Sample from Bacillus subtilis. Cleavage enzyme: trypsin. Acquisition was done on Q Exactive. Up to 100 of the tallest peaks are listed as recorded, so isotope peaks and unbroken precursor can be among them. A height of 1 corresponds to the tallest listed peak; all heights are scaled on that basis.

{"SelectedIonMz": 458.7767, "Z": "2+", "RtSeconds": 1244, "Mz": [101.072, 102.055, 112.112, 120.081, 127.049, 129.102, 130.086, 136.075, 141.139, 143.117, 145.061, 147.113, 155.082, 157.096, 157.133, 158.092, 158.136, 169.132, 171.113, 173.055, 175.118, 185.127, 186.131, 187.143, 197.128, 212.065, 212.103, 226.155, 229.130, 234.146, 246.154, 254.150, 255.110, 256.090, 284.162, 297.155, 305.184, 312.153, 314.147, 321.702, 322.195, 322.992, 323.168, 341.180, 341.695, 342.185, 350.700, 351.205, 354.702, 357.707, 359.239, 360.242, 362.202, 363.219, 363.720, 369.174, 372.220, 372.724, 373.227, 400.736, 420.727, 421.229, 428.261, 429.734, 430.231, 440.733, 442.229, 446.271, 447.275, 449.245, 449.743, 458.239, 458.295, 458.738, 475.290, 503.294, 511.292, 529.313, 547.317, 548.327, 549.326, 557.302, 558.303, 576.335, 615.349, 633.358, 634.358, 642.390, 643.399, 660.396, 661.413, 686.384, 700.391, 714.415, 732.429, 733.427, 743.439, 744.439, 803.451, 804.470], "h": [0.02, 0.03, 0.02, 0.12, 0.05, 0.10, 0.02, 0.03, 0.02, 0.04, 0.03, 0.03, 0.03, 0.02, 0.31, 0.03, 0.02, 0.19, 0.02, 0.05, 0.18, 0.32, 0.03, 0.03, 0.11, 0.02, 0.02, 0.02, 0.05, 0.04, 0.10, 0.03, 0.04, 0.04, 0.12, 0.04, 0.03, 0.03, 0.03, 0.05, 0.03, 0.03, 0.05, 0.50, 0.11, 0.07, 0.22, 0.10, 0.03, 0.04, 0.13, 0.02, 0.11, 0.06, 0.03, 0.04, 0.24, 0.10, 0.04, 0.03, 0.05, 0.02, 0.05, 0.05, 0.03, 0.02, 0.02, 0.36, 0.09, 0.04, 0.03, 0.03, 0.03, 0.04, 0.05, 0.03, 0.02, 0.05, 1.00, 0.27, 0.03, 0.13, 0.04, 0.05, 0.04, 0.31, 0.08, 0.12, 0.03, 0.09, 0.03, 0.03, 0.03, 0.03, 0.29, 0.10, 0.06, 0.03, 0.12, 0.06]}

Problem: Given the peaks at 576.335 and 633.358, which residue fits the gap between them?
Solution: That is a gap of 57.023, so it matches glycine (G) (residue mass 57.021).

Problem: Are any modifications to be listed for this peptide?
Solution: None to report.

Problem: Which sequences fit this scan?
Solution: LAVGTIGASK
How sure: almost certain, 99%

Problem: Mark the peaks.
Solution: b2 = 185.127, a2 = 157.133, y7 = 633.358, y8 = 732.429, y9 = 803.451, y4 = 362.202, y1-H2O = 129.102, y8 M+1 = 733.427, y7 M+1 = 634.358, y5 = 475.290, y6 = 576.335, y2 = 234.146, y7-H2O = 615.349, y8-H2O++ = 357.707, y8-H2O = 714.415, y1 = 147.113, b2 M+1 = 186.131, y3 = 305.184, y1-NH3 = 130.086, a2 M+1 = 158.136